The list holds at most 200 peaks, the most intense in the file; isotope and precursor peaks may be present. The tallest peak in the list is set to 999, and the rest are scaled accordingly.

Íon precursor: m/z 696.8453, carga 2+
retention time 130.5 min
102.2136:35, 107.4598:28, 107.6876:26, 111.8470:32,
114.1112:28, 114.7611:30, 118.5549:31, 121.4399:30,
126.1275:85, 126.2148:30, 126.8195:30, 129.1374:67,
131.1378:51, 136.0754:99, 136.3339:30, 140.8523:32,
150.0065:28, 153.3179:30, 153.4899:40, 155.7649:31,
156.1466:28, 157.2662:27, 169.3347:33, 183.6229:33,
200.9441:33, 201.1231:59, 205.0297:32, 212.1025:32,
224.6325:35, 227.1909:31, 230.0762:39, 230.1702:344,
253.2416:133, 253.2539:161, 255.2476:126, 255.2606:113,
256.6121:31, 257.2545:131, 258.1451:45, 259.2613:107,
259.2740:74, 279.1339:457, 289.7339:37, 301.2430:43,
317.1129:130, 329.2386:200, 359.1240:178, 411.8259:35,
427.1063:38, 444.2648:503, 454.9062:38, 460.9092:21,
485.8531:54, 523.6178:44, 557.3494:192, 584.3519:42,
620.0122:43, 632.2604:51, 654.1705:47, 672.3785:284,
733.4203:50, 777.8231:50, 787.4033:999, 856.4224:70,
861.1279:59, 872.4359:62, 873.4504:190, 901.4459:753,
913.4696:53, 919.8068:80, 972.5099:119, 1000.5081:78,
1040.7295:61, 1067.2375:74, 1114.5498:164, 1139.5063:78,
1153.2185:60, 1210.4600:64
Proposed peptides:
1) [+229.1629]-VDIDDNVNPY | 0.99
PTMs: a TMT 6/10/11-plex tag on the N-terminus
Molecular formula: C58[13C]4H94N13[15N]O22
Calculated monoisotopic mass: 1391.6772 Da
Precursor error: -0.8 ppm
Share of listed intensity explained: 58%
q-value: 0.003
Protein: Uncharacterized protein (MGAL_10B058600, A0A8B6F3H4)
Residues the ladder does not order: P9-Y10
Peak assignments: reporter 126.1275 | reporter 129.1374 | reporter 131.1378 | immonium Y 136.0754 | internal NP 212.1025 | internal DN 230.0762 | intact tag 230.1702 | y2 279.1339 | a1 301.2430 | b1 329.2386 | b2 444.2648 | b3 557.3494 | b4 672.3785 | b5 787.4033 | a6 873.4504 | b6 901.4459 | b7 1000.5081 | b8 1114.5498

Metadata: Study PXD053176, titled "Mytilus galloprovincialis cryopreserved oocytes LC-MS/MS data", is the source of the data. Origin (species): Mytilus galloprovincialis. The sample: material: oocytes; multiplexed conditions: seawater control, DMSO 1.5 M, ethylene glycol 1.5 M, each cryoprotectant with flash freezing or monitored slow freezing; fraction: 1. Proteolysis: trypsin. The mass spectrometer used for acquisition was LTQ Orbitrap Elite.